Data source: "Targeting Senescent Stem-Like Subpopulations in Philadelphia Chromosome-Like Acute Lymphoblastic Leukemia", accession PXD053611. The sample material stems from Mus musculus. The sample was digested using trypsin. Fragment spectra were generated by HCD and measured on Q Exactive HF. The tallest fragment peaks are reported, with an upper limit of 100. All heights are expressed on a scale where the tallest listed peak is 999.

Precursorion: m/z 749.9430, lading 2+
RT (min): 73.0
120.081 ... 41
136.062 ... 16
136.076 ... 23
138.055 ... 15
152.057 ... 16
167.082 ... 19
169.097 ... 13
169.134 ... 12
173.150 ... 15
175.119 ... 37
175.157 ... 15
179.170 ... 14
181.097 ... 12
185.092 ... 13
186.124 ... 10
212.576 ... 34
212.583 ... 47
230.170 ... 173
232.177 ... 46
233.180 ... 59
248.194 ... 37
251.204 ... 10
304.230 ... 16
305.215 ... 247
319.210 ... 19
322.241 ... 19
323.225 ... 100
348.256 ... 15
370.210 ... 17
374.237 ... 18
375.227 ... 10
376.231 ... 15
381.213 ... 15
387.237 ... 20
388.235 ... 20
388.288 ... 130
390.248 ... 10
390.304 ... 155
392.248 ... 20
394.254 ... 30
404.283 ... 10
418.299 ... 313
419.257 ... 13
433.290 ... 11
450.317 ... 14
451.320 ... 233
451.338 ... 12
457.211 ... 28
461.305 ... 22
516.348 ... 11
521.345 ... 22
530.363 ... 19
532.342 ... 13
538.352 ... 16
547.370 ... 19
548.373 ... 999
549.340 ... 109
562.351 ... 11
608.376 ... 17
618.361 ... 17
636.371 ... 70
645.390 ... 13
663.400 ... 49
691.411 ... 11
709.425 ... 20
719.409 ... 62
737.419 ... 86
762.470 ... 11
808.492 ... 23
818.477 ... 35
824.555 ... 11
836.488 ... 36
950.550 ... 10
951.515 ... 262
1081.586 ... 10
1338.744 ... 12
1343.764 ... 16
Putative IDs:
#1 (+304.21)-LMSTVDPK(+304.21) [firm, 99%]
Monoisotopic mass: 1497.8722 Da; Matched intensity: 67%; Backbone bonds with an ion: 7 of 7; From protein: Serine and arginine-rich splicing factor 11 (Srsf11, E9Q6E5)
Annotation:
- 451.320: y1+
- 548.373: y2+
- 663.400: y3+
- 762.470: y4+
- 950.550: y6+
- 1081.586: y7+
- 418.299: b1+
- 549.340: b2+
- 636.371: b3+
- 737.419: b4+
- 836.488: b5+
- 951.515: b6+
- 530.363: y2-H2O+
- 645.390: y3-H2O+
- 618.361: b3-H2O+
- 719.409: b4-H2O+
- 818.477: b5-H2O+
- 390.304: a1+
- 521.345: a2+
- 608.376: a3+
- 709.425: a4+
- 808.492: a5+
- 305.215: tag ion